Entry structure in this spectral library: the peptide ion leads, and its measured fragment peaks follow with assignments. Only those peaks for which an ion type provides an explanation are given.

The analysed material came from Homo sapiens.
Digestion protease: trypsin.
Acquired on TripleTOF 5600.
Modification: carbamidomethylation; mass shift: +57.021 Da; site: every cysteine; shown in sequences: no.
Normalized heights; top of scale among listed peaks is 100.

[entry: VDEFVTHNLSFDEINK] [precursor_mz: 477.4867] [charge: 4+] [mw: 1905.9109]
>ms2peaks
86.098(52) [immonium L/I],
110.074(21) [immonium H],
120.080(100) [immonium F],
129.104(19) [y1-H2O],
187.109(58) [a2],
215.102(31) [b2],
244.130(23) [y2-NH3],
261.154(57) [y2],
344.147(28) [b3],
358.164(17) [internal DEI],
374.237(42) [y3],
485.274(36) [y4-H2O],
503.289(55) [y4],
562.763(17) [b10-H2O++],
571.781(17) [b10++],
600.300(22) [y5-H2O],
618.303(64) [y5],
747.382(17) [y6-H2O],
765.380(42) [y6],
942.441(30) [b8],
1142.561(22) [b10]
Probability correct: 99%

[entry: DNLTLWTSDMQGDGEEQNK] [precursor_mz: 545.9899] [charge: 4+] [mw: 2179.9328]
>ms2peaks
84.044(47) [immonium E-H2O],
84.082(28) [immonium K-NH3],
86.097(65) [immonium L/I],
104.053(30) [immonium M],
147.113(25) [y1],
159.091(66) [immonium W],
202.081(22) [a2],
213.047(23) [b2-NH3],
230.080(80) [b2],
261.160(43) [y2],
343.163(28) [b3],
371.207(35) [y3-H2O],
372.181(30) [y3-NH3],
389.222(30) [y3],
426.202(100) [b4-H2O],
427.185(38) [b4-NH3],
444.208(28) [b4],
500.253(47) [y4-H2O],
518.258(62) [y4],
539.284(45) [b5-H2O],
557.304(24) [b5],
647.296(33) [y5],
686.301(26) [y6-H2O],
704.314(47) [y6],
858.369(29) [y8-H2O],
876.363(85) [y8],
987.385(36) [y9-NH3]
Probability correct: 99%

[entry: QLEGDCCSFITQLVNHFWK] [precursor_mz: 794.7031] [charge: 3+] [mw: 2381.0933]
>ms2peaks
86.097(51) [immonium L/I],
120.081(33) [immonium F],
214.157(72) [a2],
225.122(21) [b2-NH3],
333.192(40) [y2],
354.163(17) [b3-NH3],
395.137(17) [internal CSF],
399.178(28) [internal NHF],
525.230(25) [b5-H2O],
526.222(34) [b5-NH3],
731.363(75) [y5],
788.708(37) [prec-H2O+++],
830.415(56) [y6],
920.443(25) [y14++],
932.316(45) [b8-H2O],
943.508(31) [y7],
1006.456(23) [y16++],
1054.533(26) [y8-NH3],
1070.971(17) [y17++],
1071.575(25) [y8],
1079.386(19) [b9-H2O],
1172.620(100) [y9],
1285.695(20) [y10],
1421.583(22) [b12-H2O]
Probability correct: 99%

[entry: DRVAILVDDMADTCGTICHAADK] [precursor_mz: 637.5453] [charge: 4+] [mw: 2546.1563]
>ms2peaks
86.096(12) [immonium L/I],
104.050(8) [immonium M],
129.102(4) [y1-H2O],
262.138(8) [y2],
330.135(4) [internal VDD],
333.172(8) [y3],
362.101(6) [internal DDM],
369.138(6) [internal CHA],
371.208(4) [b3],
404.211(7) [y4],
414.246(6) [a4],
433.145(4) [internal DDMA],
442.244(16) [b4],
538.301(4) [b5-NH3],
541.276(8) [y5],
555.330(66) [b5],
566.757(6) [y10++],
617.272(7) [y11++],
665.776(5) [y12-H2O++],
668.412(100) [b6],
674.790(11) [y12++],
701.289(13) [y13-H2O++],
701.309(12) [y6],
710.309(26) [y13++],
767.481(15) [b7],
814.400(9) [y7],
833.344(11) [y15++],
881.846(8) [y16-H2O++],
882.511(8) [b8],
890.867(19) [y16++],
940.395(8) [y17++],
972.454(14) [y9],
997.546(36) [b9],
1132.492(8) [y10],
1233.537(5) [y11]
Probability correct: 99%

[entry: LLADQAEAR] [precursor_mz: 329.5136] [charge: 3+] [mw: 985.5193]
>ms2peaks
84.046(13) [immonium E-H2O],
86.097(28) [immonium L/I],
102.055(6) [immonium E],
175.118(14) [y1],
185.128(8) [internal LA],
199.179(27) [a2],
227.175(21) [b2],
229.129(7) [y2-NH3],
244.090(5) [internal DQ],
246.158(44) [y2],
298.212(9) [b3],
300.157(6) [internal LAD],
357.189(40) [y3-H2O],
375.198(100) [y3],
395.228(17) [b4-H2O],
413.245(14) [b4],
428.228(6) [y4-H2O],
446.244(33) [y4],
524.262(5) [b5-NH3],
541.288(17) [b5],
557.261(8) [y5-NH3],
574.301(5) [y5],
689.312(6) [y6]
Probability correct: 99%